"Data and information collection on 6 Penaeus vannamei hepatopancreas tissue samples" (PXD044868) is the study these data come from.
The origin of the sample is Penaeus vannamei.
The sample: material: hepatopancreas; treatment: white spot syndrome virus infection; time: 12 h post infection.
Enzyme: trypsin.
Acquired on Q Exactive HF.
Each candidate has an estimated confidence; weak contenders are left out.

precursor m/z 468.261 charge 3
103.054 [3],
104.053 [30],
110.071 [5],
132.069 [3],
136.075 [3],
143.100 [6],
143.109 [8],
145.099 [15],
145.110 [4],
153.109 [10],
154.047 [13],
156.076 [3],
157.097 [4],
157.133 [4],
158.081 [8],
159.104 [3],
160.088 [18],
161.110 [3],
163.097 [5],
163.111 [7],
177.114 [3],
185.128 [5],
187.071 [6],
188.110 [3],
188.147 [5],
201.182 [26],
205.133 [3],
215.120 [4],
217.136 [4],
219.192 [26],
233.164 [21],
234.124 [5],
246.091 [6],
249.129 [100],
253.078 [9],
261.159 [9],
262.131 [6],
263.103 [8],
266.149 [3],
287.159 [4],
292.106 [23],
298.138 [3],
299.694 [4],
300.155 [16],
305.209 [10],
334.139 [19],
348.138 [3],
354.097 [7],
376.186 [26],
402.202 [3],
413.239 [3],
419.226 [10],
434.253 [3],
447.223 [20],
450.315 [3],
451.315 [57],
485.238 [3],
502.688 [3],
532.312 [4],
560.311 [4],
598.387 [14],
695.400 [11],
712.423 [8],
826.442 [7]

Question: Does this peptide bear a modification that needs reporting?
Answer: Yes, the peptide carries an iTRAQ 8-plex tag on K9.

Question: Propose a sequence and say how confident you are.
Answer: LFDAIMNFK(+304.21) 99%

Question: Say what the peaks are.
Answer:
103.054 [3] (?),
104.053 [30] (immonium M),
110.071 [5] (?),
132.069 [3] (?),
136.075 [3] (?),
143.100 [6] (?),
143.109 [8] (?),
145.099 [15] (?),
145.110 [4] (?),
153.109 [10] (?),
154.047 [13] (?),
156.076 [3] (?),
157.097 [4] (?),
157.133 [4] (?),
158.081 [8] (?),
159.104 [3] (?),
160.088 [18] (?),
161.110 [3] (?),
163.097 [5] (?),
163.111 [7] (?),
177.114 [3] (?),
185.128 [5] (?),
187.071 [6] (?),
188.110 [3] (?),
188.147 [5] (?),
201.182 [26] (?),
205.133 [3] (?),
215.120 [4] (?),
217.136 [4] (?),
219.192 [26] (?),
233.164 [21] (a2),
234.124 [5] (?),
246.091 [6] (?),
249.129 [100] (?),
253.078 [9] (?),
261.159 [9] (b2),
262.131 [6] (?),
263.103 [8] (?),
266.149 [3] (?),
287.159 [4] (?),
292.106 [23] (?),
298.138 [3] (?),
299.694 [4] (y2++),
300.155 [16] (internal DAI),
305.209 [10] (tag ion),
334.139 [19] (internal FDA),
348.138 [3] (?),
354.097 [7] (?),
376.186 [26] (b3),
402.202 [3] (?),
413.239 [3] (?),
419.226 [10] (a4),
434.253 [3] (?),
447.223 [20] (b4),
450.315 [3] (?),
451.315 [57] (y1),
485.238 [3] (?),
502.688 [3] (?),
532.312 [4] (a5),
560.311 [4] (b5),
598.387 [14] (y2),
695.400 [11] (y3-NH3),
712.423 [8] (y3),
826.442 [7] (y4-NH3)

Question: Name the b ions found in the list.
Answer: b2, b3, b4 and b5.